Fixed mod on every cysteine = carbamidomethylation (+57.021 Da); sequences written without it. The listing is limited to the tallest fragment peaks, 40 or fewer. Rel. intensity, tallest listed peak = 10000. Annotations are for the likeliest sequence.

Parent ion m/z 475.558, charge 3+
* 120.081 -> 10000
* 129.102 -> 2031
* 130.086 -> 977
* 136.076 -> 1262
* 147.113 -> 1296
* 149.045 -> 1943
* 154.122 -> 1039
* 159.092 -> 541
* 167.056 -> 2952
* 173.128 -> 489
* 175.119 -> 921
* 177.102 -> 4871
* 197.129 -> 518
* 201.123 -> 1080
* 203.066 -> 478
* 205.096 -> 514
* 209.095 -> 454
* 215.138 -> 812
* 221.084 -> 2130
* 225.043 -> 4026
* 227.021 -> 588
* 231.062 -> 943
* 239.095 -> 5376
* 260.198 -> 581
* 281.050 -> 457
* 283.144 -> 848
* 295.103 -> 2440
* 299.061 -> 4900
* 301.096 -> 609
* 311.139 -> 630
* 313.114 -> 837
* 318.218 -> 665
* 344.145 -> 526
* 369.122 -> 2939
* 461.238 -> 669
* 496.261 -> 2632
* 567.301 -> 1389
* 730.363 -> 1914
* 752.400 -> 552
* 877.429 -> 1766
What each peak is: 175.119 y(1) +R, 496.261 y(4) +PHS, 567.301 y(5) +A, 730.363 y(6) +Y, 877.429 y(7) +F, 205.096 b(2) +GF, 177.102 a(2), 344.145 int(DDI), 120.081 imm(F), 136.076 imm(Y)
Top hit: GFDDIFYAPHSR
Confidence: 99%
Theoretical neutral mass: 1423.6521 Da
Backbone bonds with an ion: 6 of 11
Precursor neutral mass: 1423.652 Da

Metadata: Recorded for this sample: organism: Clostridium kluyveri-dominated enrichment culture; material: cell pellet; medium: mineral medium. Protease for the digest: trypsin. MS/MS on Q Exactive, fragmentation by HCD.